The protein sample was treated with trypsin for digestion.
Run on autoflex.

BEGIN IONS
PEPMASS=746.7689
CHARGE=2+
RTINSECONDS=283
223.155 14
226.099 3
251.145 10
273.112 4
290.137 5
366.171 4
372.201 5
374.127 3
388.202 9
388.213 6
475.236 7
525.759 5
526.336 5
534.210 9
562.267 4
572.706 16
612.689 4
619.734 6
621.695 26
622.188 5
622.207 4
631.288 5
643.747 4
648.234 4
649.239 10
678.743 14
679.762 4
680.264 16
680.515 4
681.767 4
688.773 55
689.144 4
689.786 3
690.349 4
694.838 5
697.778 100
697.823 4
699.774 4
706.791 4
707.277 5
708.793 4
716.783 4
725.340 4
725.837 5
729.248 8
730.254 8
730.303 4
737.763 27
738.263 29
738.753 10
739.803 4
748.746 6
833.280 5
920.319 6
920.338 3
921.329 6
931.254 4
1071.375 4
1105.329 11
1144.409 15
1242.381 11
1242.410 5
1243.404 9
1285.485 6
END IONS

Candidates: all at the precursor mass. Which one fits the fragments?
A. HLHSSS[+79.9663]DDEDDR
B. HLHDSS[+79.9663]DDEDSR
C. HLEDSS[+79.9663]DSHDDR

Candidate A. Totals of matched b and y ions: 10 for A, 5 for B and 3 for C.

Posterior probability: 0.98
Labelled peaks: [(697.778, "parent-98^2+"), (738.263, "parent-17^2+"), (737.763, "parent-18^2+"), (621.695, "y10^2+"), (572.706, "y10-98^2+"), (1144.409, "y10-98"), (223.155, "a2"), (1105.329, "y9"), (1242.381, "y10"), (649.239, "y5"), (251.145, "b2"), (534.210, "y4"), (475.236, "b4"), (388.213, "b3"), (921.329, "y8-98 M+1"), (920.319, "y8-98"), (631.288, "b6-98"), (833.280, "y7-98"), (612.689, "y10-18^2+"), (273.112, "y2-17"), (931.254, "y7"), (562.267, "b5"), (374.127, "y6-17^2+")]